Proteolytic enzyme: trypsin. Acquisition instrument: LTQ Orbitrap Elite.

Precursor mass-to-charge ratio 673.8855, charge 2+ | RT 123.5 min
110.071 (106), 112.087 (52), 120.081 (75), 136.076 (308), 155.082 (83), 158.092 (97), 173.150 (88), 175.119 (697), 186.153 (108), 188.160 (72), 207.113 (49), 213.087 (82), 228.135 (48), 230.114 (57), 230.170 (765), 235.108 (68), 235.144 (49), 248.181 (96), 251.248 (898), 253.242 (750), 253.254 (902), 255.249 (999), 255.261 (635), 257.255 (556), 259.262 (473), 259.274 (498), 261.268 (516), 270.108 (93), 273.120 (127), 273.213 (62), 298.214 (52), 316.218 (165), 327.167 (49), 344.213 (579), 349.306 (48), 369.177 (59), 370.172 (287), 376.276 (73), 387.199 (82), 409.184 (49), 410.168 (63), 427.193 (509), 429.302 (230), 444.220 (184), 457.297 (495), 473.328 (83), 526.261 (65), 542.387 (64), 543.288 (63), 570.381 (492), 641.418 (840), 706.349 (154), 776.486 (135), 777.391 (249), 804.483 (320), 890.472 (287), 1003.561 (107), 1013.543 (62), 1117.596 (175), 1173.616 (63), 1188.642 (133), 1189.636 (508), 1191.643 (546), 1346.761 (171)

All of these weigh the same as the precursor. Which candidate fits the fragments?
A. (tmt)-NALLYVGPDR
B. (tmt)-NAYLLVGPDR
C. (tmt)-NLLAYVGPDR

Selected: C, (tmt)-NLLAYVGPDR.

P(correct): 99%
Matched peaks: 175.119 is y1, 387.199 is y3, 444.220 is y4, 543.288 is y5, 706.349 is y6, 777.391 is y7, 890.472 is y8, 1003.561 is y9, 344.213 is b1, 457.297 is b2, 570.381 is b3, 641.418 is b4, 804.483 is b5, 158.092 is y1-NH3, 273.120 is y2-NH3, 370.172 is y3-NH3, 427.193 is y4-NH3, 526.261 is y5-NH3, 316.218 is a1, 429.302 is a2, 542.387 is a3, 776.486 is a5, 1346.761 is precursor, 270.108 is internal-GPD, 298.214 is internal-LLA, 369.177 is internal-VGPD, 112.087 is immonium R-NH3, 136.076 is immonium Y, 230.170 is tag ion